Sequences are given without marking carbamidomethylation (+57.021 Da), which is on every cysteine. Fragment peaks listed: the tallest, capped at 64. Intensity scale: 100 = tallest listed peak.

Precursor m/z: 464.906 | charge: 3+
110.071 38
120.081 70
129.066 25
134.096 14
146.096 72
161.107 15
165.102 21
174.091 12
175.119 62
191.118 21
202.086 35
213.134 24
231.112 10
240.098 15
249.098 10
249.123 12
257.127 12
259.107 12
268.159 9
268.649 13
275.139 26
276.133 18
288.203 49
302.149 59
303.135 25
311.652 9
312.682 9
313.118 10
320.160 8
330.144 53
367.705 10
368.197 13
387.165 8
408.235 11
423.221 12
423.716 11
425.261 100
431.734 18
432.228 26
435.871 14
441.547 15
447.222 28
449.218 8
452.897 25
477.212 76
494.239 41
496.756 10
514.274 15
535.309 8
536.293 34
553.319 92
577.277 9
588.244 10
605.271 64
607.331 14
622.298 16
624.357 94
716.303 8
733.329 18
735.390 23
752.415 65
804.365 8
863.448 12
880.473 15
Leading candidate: NSQQFQALRAMV
Confidence: 80%
Next best: FESIYEAQHLR (prob. 10%)
Observed mass: 1391.696 Da
Fragment annotation for the first candidate:
imm F: 120.081
b2: 202.086
y2: 249.123
a3: 302.149
b3-NH3: 313.118
y3: 320.160
b3: 330.144
a5: 577.277
b5-NH3: 588.244
b5: 605.271
b6-NH3: 716.303
b6: 733.329
b7: 804.365

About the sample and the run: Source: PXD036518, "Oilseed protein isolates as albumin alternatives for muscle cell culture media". Sample conditions: organism: Brassica napus; material: rapeseed protein isolate; extract: alkaline extraction, acid precipitation, soluble at pH 7.2, ultrafiltration 3 kDa. Protein cleavage by trypsin. Spectra from Orbitrap Exploris 480, fragmentation method HCD.